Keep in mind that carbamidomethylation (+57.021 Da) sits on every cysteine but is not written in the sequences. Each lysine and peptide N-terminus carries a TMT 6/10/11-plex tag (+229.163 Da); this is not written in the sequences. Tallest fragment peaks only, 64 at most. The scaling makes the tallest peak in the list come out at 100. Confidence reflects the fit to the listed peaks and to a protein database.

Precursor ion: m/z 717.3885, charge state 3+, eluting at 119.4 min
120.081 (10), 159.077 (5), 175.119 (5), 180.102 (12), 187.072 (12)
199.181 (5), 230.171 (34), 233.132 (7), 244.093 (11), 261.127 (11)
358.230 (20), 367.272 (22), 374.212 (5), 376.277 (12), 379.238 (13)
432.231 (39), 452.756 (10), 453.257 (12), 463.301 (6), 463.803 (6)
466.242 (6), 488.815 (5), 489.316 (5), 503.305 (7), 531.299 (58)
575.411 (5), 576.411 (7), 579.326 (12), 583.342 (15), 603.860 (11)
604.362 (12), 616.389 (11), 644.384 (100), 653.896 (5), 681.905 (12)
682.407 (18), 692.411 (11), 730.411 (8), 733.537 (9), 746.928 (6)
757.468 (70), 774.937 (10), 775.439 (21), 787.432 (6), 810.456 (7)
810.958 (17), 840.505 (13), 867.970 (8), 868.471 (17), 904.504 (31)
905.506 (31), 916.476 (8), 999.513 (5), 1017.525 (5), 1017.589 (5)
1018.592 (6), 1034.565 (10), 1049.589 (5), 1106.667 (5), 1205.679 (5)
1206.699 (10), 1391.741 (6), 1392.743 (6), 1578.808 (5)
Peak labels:
175.119 → y1 +R
466.242 → y4 +SGF
579.326 → y5 +L
692.411 → y6 +I
1034.565 → y9 +DNL
358.230 → b1 +Q
583.342 → b3 +PQ
730.411 → b4 +F
787.432 → b5 +G
916.476 → b6 +E
1017.525 → b7 +T
999.513 → b7-18
120.081 → imm. F
230.171 → cleaved tag
Leading candidate: QPQFGETVDNLILSGFR
Match probability: 90%
Close rivals: nothing close
Mods: only the fixed ones | Formula: C94[13C]4H153N24[15N]O29 | Theoretical neutral mass: 2149.1371 Da | Precursor error: +3.1 ppm | Source protein: Putative signal transduction protein with CBS and DRTGG domains (Dhaf_2409, B8FTK3) | Stretches of unproven order: P2-Q3, D9-L11, S14-F16
Likely also present: SDVILM(ox)LLDAGEGVTEQDKK [z=4] - y1 376.277, b2 432.231, b3 531.299, b4 644.384, y2 733.537, b5 757.468, b6 904.504, b7 1017.589

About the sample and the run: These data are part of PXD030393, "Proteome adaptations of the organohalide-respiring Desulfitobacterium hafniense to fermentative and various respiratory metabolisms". Sampled organism(s): Desulfitobacterium hafniense DCB-2. The sample: strain: DCB-2; material: cells; extract: OFF-Gel peptide fraction; fraction: 01. Digestion protease: trypsin. Spectra from Orbitrap Fusion Lumos, fragmentation method HCD.